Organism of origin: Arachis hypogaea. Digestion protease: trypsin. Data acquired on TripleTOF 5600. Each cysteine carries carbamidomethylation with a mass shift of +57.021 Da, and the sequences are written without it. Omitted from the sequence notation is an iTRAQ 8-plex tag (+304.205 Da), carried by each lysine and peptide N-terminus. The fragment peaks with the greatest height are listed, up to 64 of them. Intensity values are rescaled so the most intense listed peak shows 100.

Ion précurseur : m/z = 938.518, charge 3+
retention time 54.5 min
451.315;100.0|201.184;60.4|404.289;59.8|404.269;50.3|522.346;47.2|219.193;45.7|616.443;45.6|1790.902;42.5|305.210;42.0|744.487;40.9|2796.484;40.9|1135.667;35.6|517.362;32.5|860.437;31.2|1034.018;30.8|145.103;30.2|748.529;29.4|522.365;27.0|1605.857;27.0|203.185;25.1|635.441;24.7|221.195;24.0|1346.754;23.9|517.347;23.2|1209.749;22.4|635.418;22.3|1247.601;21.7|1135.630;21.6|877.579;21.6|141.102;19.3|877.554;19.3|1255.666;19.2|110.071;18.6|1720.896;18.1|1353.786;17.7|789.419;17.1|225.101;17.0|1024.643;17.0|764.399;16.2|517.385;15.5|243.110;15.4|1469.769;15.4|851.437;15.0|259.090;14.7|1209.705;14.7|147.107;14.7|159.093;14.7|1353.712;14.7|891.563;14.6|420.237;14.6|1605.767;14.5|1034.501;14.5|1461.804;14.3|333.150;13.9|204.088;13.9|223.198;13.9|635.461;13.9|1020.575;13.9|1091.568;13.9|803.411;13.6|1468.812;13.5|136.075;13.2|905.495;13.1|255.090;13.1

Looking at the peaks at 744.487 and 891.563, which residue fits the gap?
Subtraction gives 147.076, which matches the residue mass of phenylalanine (F) (147.068).

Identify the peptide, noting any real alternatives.
1. VLVQFEDFANHNAFELLAK	0.99

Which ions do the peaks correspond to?
m/z 110.071: immonium H
m/z 305.210: whole tag
m/z 404.289: b1+
m/z 451.315: y1+
m/z 517.362: b2+
m/z 522.346: y2+
m/z 616.443: b3+
m/z 635.441: y3+
m/z 744.487: b4+
m/z 748.529: y4+
m/z 851.437: b12-NH3++
m/z 877.554: y5+
m/z 891.563: b5+
m/z 1024.643: y6+
m/z 1135.630: b7+
m/z 1209.705: y8+
m/z 1346.754: y9+
m/z 1353.712: b9+

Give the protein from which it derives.
Malic enzyme (Ahy_A03g014492, A0A445DXU4), residues 315 to 333 (not unique: other genes encoding it, 2).

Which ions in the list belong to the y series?
y1, y2, y3, y4, y5, y6, y8 and y9.